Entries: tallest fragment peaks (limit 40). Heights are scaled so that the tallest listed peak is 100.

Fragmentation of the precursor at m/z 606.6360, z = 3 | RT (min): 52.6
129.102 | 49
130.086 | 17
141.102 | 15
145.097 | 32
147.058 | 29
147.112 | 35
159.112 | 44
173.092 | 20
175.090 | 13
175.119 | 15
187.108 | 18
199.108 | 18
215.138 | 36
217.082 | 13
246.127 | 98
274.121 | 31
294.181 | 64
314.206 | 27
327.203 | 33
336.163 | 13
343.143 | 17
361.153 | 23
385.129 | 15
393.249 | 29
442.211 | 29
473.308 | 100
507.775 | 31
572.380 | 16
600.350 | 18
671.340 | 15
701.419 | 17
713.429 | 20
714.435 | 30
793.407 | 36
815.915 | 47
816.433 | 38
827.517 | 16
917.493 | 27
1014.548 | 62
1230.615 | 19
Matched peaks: 147.112 y(1), 473.308 y(4), 572.380 y(5), 701.419 y(6), 816.433 y(7), 917.493 y(8), 1014.548 y(9), 507.775 y(9)^2+, 1230.615 y(11), 274.121 b(2), 361.153 b(3), 129.102 y(1)-H2O, 130.086 y(1)-NH3, 343.143 b(3)-H2O, 442.211 b(4)-H2O, 147.058 a(1), 246.127 a(2), 159.112 int(VS-CO), 187.108 int(VS), 199.108 int(PT), 217.082 int(TD), 327.203 int(PTK)
Possible identities:
1. C(pam)VSVQTDPTDEVPTKK (75%)
Measured neutral mass: 1816.886 Da

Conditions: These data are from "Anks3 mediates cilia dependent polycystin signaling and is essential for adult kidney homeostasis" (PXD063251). Taxon: Mus musculus. Recorded for this sample: strain: Pkd1 flox/flox; Pax8rtTA; TetOCre; material: primary kidney cell culture; extract: anti-Anks3 immunoprecipitate, 75 kDa gel band. Protein digestion was performed with trypsin. MS used: Q Exactive Plus.